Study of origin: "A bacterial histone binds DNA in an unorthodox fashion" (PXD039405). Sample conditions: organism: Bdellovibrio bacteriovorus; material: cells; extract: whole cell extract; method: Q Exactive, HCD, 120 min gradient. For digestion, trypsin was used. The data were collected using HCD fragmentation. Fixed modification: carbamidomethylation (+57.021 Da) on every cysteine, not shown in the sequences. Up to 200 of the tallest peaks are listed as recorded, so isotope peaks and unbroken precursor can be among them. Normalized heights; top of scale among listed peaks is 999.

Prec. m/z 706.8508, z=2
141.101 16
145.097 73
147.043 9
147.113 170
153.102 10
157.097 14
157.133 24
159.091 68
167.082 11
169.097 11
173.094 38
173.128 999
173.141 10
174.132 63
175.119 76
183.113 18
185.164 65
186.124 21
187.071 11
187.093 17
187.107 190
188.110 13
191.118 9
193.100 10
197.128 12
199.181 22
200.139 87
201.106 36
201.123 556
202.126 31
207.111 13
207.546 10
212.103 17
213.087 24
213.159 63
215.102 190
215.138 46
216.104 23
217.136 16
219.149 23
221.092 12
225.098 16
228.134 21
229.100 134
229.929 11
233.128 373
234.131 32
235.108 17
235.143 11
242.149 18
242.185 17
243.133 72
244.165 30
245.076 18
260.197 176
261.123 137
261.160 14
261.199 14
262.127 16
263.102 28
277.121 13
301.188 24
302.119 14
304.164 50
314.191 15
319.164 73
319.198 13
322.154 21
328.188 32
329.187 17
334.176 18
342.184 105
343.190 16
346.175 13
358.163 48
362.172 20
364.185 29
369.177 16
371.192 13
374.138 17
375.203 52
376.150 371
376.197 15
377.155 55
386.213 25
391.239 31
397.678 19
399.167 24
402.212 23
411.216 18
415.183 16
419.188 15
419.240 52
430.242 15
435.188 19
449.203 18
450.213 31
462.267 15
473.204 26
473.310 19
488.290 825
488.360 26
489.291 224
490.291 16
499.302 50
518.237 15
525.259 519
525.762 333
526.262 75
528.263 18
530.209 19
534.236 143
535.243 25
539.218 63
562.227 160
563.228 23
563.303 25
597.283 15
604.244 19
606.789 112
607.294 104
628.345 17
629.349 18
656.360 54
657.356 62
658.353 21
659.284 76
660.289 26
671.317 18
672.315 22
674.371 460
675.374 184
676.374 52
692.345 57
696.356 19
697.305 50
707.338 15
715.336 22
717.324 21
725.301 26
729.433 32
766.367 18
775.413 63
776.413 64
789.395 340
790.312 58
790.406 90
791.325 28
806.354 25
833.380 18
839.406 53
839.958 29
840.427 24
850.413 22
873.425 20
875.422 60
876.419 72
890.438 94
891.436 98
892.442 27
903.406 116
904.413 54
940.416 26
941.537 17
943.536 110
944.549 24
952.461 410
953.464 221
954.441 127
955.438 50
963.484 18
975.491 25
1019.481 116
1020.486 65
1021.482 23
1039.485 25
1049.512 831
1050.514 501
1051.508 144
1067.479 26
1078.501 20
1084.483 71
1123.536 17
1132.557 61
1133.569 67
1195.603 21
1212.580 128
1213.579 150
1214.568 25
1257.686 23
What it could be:
1. SIYPYDWPMIK (prob. 99%)
Precursor error: +1.7 ppm; Explained intensity: 64%; Bonds covered: 9 of 10; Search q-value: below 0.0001; Protein's organism: Bdellovibrio bacteriovorus; Precursor neutral mass: 1411.687 Da; Residues the ladder does not order: S1-I2
Ions assigned: [(147.113, "y_1"), (260.197, "y_2"), (391.239, "y_3"), (488.290, "y_4"), (674.371, "y_5"), (789.395, "y_6"), (952.461, "y_7"), (1049.512, "y_8"), (525.259, "y_8²⁺"), (1212.580, "y_9"), (606.789, "y_9²⁺"), (201.123, "b_2"), (364.185, "b_3"), (242.185, "y_2-H2O"), (183.113, "b_2-H2O"), (346.175, "b_3-H2O"), (173.128, "a_2"), (201.106, "internal-PM-CO"), (229.100, "internal-PM"), (233.128, "internal-YP-CO"), (261.123, "internal-YP"), (342.184, "internal-PMI"), (376.150, "internal-PYD"), (399.167, "internal-DWP"), (415.183, "internal-WPM"), (528.263, "internal-WPMI"), (530.209, "internal-DWPM"), (562.227, "internal-PYDW"), (659.284, "internal-PYDWP"), (159.091, "imm. W"), (174.132, "a_2 13C"), (202.126, "b_2 13C"), (234.131, "internal-YP-CO 13C"), (261.199, "y_2 13C"), (262.127, "internal-YP 13C"), (343.190, "internal-PMI 13C"), (377.155, "internal-PYD 13C"), (489.291, "y_4 13C"), (490.291, "y_4 13C2"), (525.762, "y_8²⁺ 13C"), (526.262, "y_8²⁺ 13C2"), (563.228, "internal-PYDW 13C"), (607.294, "y_9²⁺ 13C"), (660.289, "internal-PYDWP 13C"), (675.374, "y_5 13C"), (676.374, "y_5 13C2"), (953.464, "y_7 13C"), (1050.514, "y_8 13C"), (1213.579, "y_9 13C")]